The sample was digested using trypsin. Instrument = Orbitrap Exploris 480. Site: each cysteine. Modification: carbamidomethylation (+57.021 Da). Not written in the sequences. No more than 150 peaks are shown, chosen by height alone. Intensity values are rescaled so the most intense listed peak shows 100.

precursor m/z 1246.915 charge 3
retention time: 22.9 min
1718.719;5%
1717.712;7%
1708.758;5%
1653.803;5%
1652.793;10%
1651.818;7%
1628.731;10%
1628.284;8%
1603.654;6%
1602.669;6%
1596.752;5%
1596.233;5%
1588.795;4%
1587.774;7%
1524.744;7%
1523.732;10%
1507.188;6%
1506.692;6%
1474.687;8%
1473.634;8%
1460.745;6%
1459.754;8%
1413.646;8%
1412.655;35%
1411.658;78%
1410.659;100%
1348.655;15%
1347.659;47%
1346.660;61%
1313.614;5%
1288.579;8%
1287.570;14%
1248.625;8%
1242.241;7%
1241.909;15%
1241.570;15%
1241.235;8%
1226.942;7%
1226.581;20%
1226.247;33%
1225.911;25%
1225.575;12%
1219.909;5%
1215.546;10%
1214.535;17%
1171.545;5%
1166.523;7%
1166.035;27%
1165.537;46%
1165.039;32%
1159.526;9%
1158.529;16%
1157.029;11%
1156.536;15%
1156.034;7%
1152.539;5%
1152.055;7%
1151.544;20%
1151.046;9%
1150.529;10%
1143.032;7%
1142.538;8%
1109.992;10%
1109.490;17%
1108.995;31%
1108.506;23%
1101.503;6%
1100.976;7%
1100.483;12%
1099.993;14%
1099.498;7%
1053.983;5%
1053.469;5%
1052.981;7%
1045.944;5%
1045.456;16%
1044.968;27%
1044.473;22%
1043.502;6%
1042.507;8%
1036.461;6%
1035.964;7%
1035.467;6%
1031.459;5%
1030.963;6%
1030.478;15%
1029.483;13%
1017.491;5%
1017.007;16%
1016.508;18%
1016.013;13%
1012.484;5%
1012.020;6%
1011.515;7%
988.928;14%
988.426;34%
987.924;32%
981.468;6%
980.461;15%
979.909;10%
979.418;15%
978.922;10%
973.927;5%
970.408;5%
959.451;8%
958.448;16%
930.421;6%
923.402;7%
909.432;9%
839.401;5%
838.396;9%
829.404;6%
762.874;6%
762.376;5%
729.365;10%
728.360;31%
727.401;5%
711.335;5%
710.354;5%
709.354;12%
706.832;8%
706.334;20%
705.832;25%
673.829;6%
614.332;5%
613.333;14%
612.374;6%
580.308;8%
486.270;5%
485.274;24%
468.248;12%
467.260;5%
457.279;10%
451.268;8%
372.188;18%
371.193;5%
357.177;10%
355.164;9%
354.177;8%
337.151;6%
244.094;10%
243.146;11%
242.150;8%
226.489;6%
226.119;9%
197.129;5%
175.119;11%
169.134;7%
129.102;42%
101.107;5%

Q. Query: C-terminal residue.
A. Residue: arginine (R).

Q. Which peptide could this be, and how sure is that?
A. KNEIGADTEAEEGEEDKEIQIPVSM[Oxidation]AAEEEYLR
Confidence in the match: secure

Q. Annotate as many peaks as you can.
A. 175.119 is y1, 451.268 is y3, 580.308 is y4, 709.354 is y5, 838.396 is y6, 909.432 is y7, 980.461 is y8, 1214.535 is y10, 1313.614 is y11, 1410.659 is y12, 705.832 is y12 2+, 1523.732 is y13, 762.376 is y13 2+, 1651.818 is y14, 1011.515 is y17 2+, 243.146 is b2, 372.188 is b3, 485.274 is b4, 613.333 is b6, 728.360 is b7, 829.404 is b8, 958.448 is b9, 1029.483 is b10, 1158.529 is b11, 1287.570 is b12, 1473.634 is b14, 1602.669 is b15, 1717.712 is b16, 923.402 is b17 2+, 987.924 is b18 2+, 1044.473 is b19 2+, 1108.506 is b20 2+, 1165.039 is b21 2+, 1346.660 is y12-CH4SO, 673.829 is y12-CH4SO 2+, 1459.754 is y13-CH4SO, 226.119 is b2-NH3, 354.177 is b3-H2O, 355.164 is b3-NH3, 467.260 is b4-H2O, 468.248 is b4-NH3, 711.335 is b7-NH3, 978.922 is b18-H2O 2+, 979.418 is b18-NH3 2+, 1035.467 is b19-H2O 2+, 1099.498 is b20-H2O 2+, 1099.993 is b20-NH3 2+, 1156.034 is b21-H2O 2+, 1156.536 is b21-NH3 2+, 101.107 is a1, 457.279 is a4, 1225.575 is precursor-CH4SO 3+, 1241.235 is precursor-NH3 3+, 169.134 is int(PV-CO), 197.129 is int(PV), 242.150 is int(IQ), 244.094 is int(NE), 357.177 is int(NEI), 371.193 is int(EIQ), 614.332 is b6 M+1, 706.334 is y12 2+ M+1, 706.832 is y12 2+ M+2, 710.354 is y5 M+1, 729.365 is b7 M+1, 762.874 is y13 2+ M+1, 839.401 is y6 M+1, 959.451 is b9 M+1, 981.468 is y8 M+1, 988.426 is b18 2+ M+1, 988.928 is b18 2+ M+2, 1012.020 is y17 2+ M+1, 1030.478 is b10 M+1, 1035.964 is b19-H2O 2+ M+1, 1036.461 is b19-H2O 2+ M+2, 1044.968 is b19 2+ M+1, 1157.029 is b21-NH3 2+ M+1, 1159.526 is b11 M+1, 1165.537 is b21 2+ M+1, 1166.035 is b21 2+ M+2, 1215.546 is y10 M+1, 1225.911 is precursor-CH4SO 3+ M+1, 1226.247 is precursor-CH4SO 3+ M+2, 1226.581 is precursor-CH4SO 3+ M+3, 1241.570 is precursor-NH3 3+ M+1, 1241.909 is precursor-NH3 3+ M+2, 1242.241 is precursor-NH3 3+ M+3, 1288.579 is b12 M+1, 1347.659 is y12-CH4SO M+1, 1348.655 is y12-CH4SO M+2, 1411.658 is y12 M+1, 1412.655 is y12 M+2, 1460.745 is y13-CH4SO M+1, 1524.744 is y13 M+1, 1718.719 is b16 M+1

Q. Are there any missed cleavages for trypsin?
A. The peptide has 2, after K1 and K17.

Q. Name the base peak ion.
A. It is y12 at m/z 1410.659: the last 12 residues (PVSMAAEEEYLR), charge 1+.

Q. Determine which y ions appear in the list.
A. y1, y3, y4, y5, y6, y7, y8, y10, y11, y12, y13, y14 and y17.